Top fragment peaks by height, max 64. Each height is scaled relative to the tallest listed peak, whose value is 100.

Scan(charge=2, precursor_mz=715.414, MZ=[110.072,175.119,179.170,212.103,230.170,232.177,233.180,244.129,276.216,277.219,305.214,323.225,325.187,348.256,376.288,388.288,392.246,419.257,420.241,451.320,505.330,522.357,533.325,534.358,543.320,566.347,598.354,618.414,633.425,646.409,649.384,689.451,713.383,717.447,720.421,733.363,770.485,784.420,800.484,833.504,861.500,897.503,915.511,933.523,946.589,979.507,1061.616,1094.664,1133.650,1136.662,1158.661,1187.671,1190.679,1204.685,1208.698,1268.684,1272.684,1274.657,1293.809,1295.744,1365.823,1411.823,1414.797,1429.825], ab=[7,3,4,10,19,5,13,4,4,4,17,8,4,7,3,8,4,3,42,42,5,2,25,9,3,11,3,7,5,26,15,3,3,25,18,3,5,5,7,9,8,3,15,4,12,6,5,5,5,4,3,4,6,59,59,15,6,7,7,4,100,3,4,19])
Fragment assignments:
451.320 → y1
566.347 → y2
713.383 → y3
784.420 → y4
897.503 → y5
420.241 → b1
533.325 → b2
646.409 → b3
717.447 → b4
979.507 → b6
649.384 → y3-64
720.421 → y4-64
833.504 → y5-64
946.589 → y6-64
800.484 → b5-64
915.511 → b6-64
392.246 → a1
505.330 → a2
618.414 → a3
689.451 → a4
1429.825 → p
305.214 → intact tag
Potential peptides:
- [TMTpro]-DLLAM[Oxidation]DK[TMTpro] - 99%
Modifications: a TMTpro tag on the N-terminus, oxidation on M5 and a TMTpro tag on K7
Chemical formula: C50[13C]14H110N10[15N]4O19S
Calculated mass: 1428.8143 Da
Explained intensity: 42%
Taxon: Python bivittatus
Precursor neutral mass: 1428.813 Da

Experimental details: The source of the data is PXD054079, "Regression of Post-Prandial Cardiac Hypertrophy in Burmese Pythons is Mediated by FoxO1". Species: Python bivittatus. Recorded for this sample: material: heart ventricle tissue; mixed: pooled feeding timepoints (TMT multiplex). The protease here was trypsin. Data were collected on Q Exactive HF-X. Fragment peaks have been charge-reduced to 1+ wherever their charge could be determined.